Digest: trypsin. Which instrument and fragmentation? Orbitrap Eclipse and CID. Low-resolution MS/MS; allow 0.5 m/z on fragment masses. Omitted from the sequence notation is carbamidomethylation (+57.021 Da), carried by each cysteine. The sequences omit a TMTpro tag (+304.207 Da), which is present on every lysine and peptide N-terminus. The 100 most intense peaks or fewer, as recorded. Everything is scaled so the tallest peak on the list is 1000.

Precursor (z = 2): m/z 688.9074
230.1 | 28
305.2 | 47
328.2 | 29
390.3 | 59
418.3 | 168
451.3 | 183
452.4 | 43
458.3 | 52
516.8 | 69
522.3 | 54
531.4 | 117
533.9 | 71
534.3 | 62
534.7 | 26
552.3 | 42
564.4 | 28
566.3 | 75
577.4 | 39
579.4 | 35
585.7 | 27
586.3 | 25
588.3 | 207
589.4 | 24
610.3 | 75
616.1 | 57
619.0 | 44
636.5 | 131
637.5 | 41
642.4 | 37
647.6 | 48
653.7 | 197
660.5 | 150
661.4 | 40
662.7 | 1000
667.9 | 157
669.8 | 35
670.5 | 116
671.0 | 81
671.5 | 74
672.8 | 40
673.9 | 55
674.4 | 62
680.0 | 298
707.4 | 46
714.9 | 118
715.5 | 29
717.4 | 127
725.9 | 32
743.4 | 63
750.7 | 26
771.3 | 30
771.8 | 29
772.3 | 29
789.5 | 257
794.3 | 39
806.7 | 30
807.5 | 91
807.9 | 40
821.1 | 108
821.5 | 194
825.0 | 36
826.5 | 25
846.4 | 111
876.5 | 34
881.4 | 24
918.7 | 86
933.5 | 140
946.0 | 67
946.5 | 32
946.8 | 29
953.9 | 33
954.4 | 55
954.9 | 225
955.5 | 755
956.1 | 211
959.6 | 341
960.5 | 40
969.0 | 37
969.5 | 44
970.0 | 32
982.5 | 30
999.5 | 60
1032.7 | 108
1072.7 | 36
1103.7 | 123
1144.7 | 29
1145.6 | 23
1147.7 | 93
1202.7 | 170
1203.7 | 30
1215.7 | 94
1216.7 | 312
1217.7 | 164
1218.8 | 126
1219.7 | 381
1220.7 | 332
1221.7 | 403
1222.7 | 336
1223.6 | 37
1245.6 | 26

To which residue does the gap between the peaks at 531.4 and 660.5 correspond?
The spacing of 129.1 matches glutamate (E), whose residue mass is 129.0.

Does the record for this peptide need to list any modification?
No reportable modification.

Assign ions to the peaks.
588.3,y6
717.4,y7 +E
846.4,y8 +E
959.6,y9 +L
418.3,b1 +L
531.4,b2 +L
660.5,b3 +E
789.5,b4 +E
876.5,b5 +S
933.5,b6 +G
1032.7,b7 +V
1103.7,b8 +A
1202.7,b9 +V
642.4,b3-H2O
390.3,a1
680.0,p-H2O^2
589.4,y6 13C
661.4,b3 13C
960.5,y9 13C
1203.7,b9 13C

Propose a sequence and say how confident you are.
- LLEESGVAVR - 99%

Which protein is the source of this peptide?
Arginine--tRNA ligase (argS, A0ABY3WGN2), residues 282 to 291.

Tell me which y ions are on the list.
y6, y7, y8 and y9.

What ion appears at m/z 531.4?
The peak at m/z 531.4 is the ion b2, which here means the first 2 residues (LL), charge 1+.

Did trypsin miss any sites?
None.